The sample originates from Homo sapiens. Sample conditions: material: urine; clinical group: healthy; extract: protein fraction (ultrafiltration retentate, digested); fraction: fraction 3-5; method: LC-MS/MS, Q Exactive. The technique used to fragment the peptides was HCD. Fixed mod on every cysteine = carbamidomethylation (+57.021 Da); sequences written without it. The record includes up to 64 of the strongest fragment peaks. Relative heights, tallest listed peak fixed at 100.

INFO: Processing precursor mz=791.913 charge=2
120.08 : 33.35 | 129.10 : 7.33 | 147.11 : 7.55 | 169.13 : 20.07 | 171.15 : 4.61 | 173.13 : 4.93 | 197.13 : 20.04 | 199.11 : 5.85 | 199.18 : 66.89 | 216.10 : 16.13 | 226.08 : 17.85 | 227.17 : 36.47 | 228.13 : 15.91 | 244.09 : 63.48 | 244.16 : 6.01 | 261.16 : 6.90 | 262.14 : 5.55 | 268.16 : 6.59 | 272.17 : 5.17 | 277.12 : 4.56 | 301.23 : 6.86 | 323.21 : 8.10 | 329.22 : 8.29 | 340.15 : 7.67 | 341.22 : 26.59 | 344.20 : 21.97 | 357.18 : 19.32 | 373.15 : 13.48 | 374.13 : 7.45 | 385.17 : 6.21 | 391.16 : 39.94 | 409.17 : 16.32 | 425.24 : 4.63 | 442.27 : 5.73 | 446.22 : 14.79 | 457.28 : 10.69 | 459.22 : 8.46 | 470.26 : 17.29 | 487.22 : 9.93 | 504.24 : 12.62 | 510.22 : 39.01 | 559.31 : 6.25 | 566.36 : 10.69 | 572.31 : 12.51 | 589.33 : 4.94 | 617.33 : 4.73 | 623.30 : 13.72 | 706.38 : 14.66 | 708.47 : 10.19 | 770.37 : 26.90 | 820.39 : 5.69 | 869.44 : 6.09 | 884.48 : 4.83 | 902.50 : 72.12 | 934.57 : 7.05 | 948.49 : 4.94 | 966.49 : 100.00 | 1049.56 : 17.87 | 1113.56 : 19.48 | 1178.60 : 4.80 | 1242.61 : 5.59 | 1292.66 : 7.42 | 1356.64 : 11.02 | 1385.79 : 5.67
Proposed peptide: LLNEFPVFITM[+15.9949]DK (confidence 0.99)
Backbone bonds with an ion: 11 of 12
Source protein: Contactin-1 (CNTN1, Q12860)
Taxon: Homo sapiens
Neutral mass: 1581.811 Da
Ion assignments:
120.08 : 33.35 [Imm-F] | 129.10 : 7.33 [y1-H2O] | 147.11 : 7.55 [y1] | 169.13 : 20.07 [int PV-CO] | 171.15 : 4.61 [?] | 173.13 : 4.93 [?] | 197.13 : 20.04 [int PV] | 199.11 : 5.85 [?] | 199.18 : 66.89 [a2] | 216.10 : 16.13 [int NE-CO] | 226.08 : 17.85 [int NE-H2O] | 227.17 : 36.47 [b2] | 228.13 : 15.91 [int LN] | 244.09 : 63.48 [int NE] | 244.16 : 6.01 [?] | 261.16 : 6.90 [int FI] | 262.14 : 5.55 [y2] | 268.16 : 6.59 [?] | 272.17 : 5.17 [?] | 277.12 : 4.56 [int EF] | 301.23 : 6.86 [?] | 323.21 : 8.10 [b3-H2O] | 329.22 : 8.29 [?] | 340.15 : 7.67 [?] | 341.22 : 26.59 [b3] | 344.20 : 21.97 [int FPV] | 357.18 : 19.32 [int LNE] | 373.15 : 13.48 [?] | 374.13 : 7.45 [?] | 385.17 : 6.21 [?] | 391.16 : 39.94 [y3-H2O] | 409.17 : 16.32 [y3] | 425.24 : 4.63 [?] | 442.27 : 5.73 [a4] | 446.22 : 14.79 [y4-CH4SO] | 457.28 : 10.69 [int PVFI] | 459.22 : 8.46 [?] | 470.26 : 17.29 [b4] | 487.22 : 9.93 [?] | 504.24 : 12.62 [int LNEF] | 510.22 : 39.01 [y4] | 559.31 : 6.25 [y5-CH4SO] | 566.36 : 10.69 [?] | 572.31 : 12.51 [?] | 589.33 : 4.94 [?] | 617.33 : 4.73 [b5] | 623.30 : 13.72 [y5] | 706.38 : 14.66 [y6-CH4SO] | 708.47 : 10.19 [?] | 770.37 : 26.90 [y6] | 820.39 : 5.69 [?] | 869.44 : 6.09 [y7] | 884.48 : 4.83 [?] | 902.50 : 72.12 [y8-CH4SO] | 934.57 : 7.05 [?] | 948.49 : 4.94 [y8-H2O] | 966.49 : 100.00 [y8] | 1049.56 : 17.87 [y9-CH4SO] | 1113.56 : 19.48 [y9] | 1178.60 : 4.80 [y10-CH4SO] | 1242.61 : 5.59 [y10] | 1292.66 : 7.42 [?] | 1356.64 : 11.02 [y11] | 1385.79 : 5.67 [?]